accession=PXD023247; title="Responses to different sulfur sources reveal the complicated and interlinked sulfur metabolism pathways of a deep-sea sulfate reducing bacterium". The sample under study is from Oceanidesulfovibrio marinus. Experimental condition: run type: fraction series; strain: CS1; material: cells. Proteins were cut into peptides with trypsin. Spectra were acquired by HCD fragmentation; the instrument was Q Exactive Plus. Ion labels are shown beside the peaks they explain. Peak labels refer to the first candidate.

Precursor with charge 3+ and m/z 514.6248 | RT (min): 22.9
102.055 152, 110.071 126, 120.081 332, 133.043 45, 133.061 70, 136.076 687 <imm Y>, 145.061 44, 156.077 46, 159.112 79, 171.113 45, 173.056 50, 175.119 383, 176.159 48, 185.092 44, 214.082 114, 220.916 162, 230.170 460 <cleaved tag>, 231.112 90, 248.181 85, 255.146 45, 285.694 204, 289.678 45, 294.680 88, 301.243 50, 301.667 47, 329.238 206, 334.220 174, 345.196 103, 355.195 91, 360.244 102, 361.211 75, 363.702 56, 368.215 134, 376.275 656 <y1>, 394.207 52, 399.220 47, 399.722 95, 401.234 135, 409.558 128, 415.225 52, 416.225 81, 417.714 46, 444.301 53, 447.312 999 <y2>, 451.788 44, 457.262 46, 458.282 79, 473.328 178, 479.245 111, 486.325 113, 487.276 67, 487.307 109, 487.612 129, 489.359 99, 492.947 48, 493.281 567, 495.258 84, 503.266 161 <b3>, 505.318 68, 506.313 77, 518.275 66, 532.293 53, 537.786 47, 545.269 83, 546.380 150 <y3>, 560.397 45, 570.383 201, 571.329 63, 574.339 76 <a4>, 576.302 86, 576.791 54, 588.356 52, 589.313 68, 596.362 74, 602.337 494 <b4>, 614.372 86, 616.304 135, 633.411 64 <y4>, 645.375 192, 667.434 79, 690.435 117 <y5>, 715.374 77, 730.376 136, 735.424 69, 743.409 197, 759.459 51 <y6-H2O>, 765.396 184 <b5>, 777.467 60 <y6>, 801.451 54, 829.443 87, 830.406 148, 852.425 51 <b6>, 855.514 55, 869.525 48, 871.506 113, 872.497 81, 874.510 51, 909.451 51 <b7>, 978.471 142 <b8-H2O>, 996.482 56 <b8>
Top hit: (tmt)-GDTVYSGSVAK(tmt) (prob. 0.99)
Modified residues: a TMT 6/10/11-plex tag on the N-terminus and a TMT 6/10/11-plex tag on K11; Theoretical neutral mass: 1540.8503 Da; Matched intensity: 35%; Bond coverage: 8 of 10; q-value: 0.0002
Another precursor seems to contribute: (tmt)-AMSGPGVVAEGSPR (3+), giving 175.119 (y1), 416.225 (y4), 545.269 (y5), 576.302 (b4), 616.304 (y6), 715.374 (y7), 730.376 (b6), 829.443 (b7)